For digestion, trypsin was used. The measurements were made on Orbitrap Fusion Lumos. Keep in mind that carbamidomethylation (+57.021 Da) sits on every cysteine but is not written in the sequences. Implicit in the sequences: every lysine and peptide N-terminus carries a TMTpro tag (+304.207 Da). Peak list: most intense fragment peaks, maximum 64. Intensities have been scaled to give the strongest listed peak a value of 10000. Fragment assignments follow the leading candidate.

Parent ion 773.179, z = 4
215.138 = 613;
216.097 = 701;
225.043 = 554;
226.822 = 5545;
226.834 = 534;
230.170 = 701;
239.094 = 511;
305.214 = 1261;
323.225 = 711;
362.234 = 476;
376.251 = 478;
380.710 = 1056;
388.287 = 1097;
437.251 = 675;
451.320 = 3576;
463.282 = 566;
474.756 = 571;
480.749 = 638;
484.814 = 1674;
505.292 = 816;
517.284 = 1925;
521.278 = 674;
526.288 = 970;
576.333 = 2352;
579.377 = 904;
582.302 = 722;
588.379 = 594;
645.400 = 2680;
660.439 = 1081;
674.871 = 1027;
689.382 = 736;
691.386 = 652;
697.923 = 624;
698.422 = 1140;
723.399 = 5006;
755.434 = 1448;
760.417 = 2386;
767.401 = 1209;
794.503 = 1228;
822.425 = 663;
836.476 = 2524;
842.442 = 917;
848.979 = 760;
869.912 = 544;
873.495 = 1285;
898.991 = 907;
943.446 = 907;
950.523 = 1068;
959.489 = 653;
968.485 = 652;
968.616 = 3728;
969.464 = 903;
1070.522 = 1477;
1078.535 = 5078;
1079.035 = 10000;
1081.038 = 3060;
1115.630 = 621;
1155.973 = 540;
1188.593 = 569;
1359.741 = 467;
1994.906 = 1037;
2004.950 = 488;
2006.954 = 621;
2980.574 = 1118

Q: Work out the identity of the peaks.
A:
305.214  tag ion
376.251  b1
451.320  y1
484.814  y6²⁺
505.292  b2
576.333  b3
588.379  y2
645.400  y3
697.923  y10²⁺
723.399  b4
755.434  y11²⁺
836.476  b5
898.991  y13²⁺
950.523  b6
968.616  y6

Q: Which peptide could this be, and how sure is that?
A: AEAFLNTELTWDGIQQPLLGHK
Estimated confidence: 99%

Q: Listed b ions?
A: b1, b2, b3, b4, b5 and b6.

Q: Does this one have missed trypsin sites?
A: None present.

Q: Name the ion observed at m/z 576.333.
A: It is b3 at m/z 576.333: the first 3 residues (AEA), charge 1+.